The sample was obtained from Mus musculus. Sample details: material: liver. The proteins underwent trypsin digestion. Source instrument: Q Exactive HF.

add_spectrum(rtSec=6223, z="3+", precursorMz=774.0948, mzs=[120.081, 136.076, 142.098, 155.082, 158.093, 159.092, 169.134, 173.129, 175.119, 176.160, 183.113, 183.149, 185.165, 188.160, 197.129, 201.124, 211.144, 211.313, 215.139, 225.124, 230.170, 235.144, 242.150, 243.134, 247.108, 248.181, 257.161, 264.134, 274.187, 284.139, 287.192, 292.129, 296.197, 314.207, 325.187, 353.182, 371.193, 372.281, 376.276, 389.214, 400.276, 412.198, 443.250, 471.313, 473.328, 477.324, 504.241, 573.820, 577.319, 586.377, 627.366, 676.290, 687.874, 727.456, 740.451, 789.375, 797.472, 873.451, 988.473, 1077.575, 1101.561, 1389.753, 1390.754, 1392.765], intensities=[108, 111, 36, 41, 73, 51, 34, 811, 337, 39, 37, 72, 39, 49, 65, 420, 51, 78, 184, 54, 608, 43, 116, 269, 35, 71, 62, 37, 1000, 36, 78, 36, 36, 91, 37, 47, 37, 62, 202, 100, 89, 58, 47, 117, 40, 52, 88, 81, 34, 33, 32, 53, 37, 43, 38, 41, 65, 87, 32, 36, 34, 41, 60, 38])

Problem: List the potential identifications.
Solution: TVLELQYVLDK(+229.16)LGDDDVR - 0.99

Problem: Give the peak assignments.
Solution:
  136.076 immonium Y
  158.093 y1-NH3
  173.129 a2
  175.119 y1
  183.113 b2-H2O
  201.124 b2
  215.139 internal LE-CO
  225.124 internal LE-H2O
  230.170 intact tag
  242.150 internal LQ
  243.134 internal LE
  257.161 y2-NH3
  264.134 internal QY-CO
  274.187 y2
  292.129 internal QY
  296.197 b3-H2O
  314.207 b3
  353.182 internal ELQ-H2O
  371.193 internal ELQ
  389.214 y3
  443.250 b4
  504.241 y4
  573.820 y8 2+
  586.377 internal LDK(+229.16)
  676.290 y6
  687.874 y10 2+
  789.375 y7

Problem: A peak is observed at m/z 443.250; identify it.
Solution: You are looking at b4 at m/z 443.250, which corresponds to the first 4 residues (TVLE), charge 1+.

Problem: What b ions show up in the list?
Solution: b2, b3 and b4.

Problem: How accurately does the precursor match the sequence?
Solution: Error +4.3 ppm vs. calculated m/z 774.0914.